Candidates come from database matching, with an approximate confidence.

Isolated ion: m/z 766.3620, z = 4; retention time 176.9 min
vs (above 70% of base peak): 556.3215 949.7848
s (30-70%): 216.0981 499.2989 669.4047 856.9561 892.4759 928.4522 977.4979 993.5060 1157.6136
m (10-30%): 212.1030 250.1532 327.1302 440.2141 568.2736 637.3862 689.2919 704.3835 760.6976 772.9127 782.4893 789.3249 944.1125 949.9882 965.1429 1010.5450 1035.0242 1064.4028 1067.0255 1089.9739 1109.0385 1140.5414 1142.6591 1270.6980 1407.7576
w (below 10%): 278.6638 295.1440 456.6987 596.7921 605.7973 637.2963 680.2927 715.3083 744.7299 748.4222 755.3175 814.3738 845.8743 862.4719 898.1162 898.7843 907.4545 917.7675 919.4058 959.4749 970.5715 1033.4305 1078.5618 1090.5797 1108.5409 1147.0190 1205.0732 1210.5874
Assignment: NTPNDLQM[+15.9949]M[+15.9949]SDAPAHHLFC[+125.0477]LLGPVQR
Probability: 0.99
Modifications: oxidation on M8, oxidation on M9 and N-ethylmaleimide on C19
Chemical formula: C131H204N38O41S3
Cleavages seen: 16 of 25
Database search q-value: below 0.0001
Protein match: RNA cytidine acetyltransferase (l(1)G0020, Q9W3C1)
Species: Drosophila melanogaster
Precursor neutral mass: 3061.419 Da
Stretches of unproven order: N1-T2, P3-Q7, P13-A14, P23-R26
Identified fragments: 212.10: internal PN; 216.10: b2; 250.15: y4^2+; 278.66: y5^2+; 295.14: b3-H2O; 327.13: internal PND; 440.21: internal PNDL; 499.30: y4; 556.32: y5; 568.27: internal PNDLQ; 637.30: b6-H2O; 669.40: y6; 704.38: y11^2+; 715.31: internal PNDLQM[+15.9949]; 760.70: y19^3+; 772.91: y12^2+; 782.49: y7; 856.96: y14^2+; 892.48: y15^2+; 949.78: y24^3+; 949.99: y16^2+; 993.51: y17^2+; 1010.55: y8; 1035.02: y18-CH4SO^2+; 1067.03: y18^2+; 1108.54: y19-CH4SO^2+; 1109.04: y19-CH4SO^2+ M+1; 1140.54: y19^2+; 1157.61: y9; 1270.70: y10; 1407.76: y11

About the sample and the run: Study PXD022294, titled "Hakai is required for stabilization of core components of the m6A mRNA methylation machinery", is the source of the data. The sample material stems from Drosophila melanogaster. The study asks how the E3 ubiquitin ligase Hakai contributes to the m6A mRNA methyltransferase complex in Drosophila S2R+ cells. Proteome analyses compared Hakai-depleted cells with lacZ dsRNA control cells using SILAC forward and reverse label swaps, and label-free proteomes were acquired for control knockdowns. Conditions of this sample: strain: S2R+; material: cells; genotype: control knockdown (lacZ dsRNA). Digestion was done with trypsin. Setup: Q Exactive Plus, HCD.